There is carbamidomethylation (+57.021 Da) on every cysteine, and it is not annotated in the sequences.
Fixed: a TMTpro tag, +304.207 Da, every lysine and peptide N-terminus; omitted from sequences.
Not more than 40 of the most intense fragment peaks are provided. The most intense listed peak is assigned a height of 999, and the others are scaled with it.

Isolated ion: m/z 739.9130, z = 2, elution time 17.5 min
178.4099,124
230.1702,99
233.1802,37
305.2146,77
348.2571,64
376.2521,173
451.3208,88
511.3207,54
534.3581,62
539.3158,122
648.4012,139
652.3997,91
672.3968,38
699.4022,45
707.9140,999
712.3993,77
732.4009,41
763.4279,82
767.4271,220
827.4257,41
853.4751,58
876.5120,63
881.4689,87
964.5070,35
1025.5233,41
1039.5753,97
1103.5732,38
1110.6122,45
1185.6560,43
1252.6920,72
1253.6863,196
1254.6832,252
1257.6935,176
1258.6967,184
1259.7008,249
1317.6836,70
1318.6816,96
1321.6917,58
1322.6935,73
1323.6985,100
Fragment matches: y1 (451.3208), y3 (712.3993), y4 (827.4257), y6 (1103.5732), b1 (376.2521), b2 (539.3158), b3 (652.3997), b4 (767.4271), b5 (881.4689), y2-CH4SO (534.3581), y3-CH4SO (648.4012), y4-CH4SO (763.4279), y5-CH4SO (876.5120), y6-CH4SO (1039.5753), b6-CH4SO (964.5070), a1 (348.2571), a2 (511.3207), a5 (853.4751), precursor-CH4SO^2 (707.9140), cleaved tag (305.2146)
Peptide call: AYLDNM[+15.9949]K
Confidence in the match: very strong
Formula: C53[13C]14H109N11[15N]4O19S
Calculated monoisotopic mass: 1477.8096 Da
Precursor mass error: +1.3 ppm
Intensity explained: 57%
Bond coverage: 6 of 6
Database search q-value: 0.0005
Organism: Homo sapiens
Cleavage: one end was not made by the enzyme
Stretches of unproven order: none

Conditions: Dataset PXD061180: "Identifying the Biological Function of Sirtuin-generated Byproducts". The sample derives from Homo sapiens. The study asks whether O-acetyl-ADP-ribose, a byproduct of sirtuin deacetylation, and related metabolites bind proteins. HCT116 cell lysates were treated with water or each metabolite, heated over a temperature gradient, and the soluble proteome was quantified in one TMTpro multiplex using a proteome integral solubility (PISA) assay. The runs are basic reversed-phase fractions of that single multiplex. The sample: strain: HCT116; material: cell lysate; extract: soluble fraction after 48-58 °C heat gradient; multiplexed treatments: water control, O-acetyl-ADP-ribose, ADP-ribose, nicotinamide, NAD, AMP (1 mM each). Enzyme used for proteolysis: trypsin. The instrument in this experiment was Orbitrap Fusion Lumos; ions were fragmented by HCD.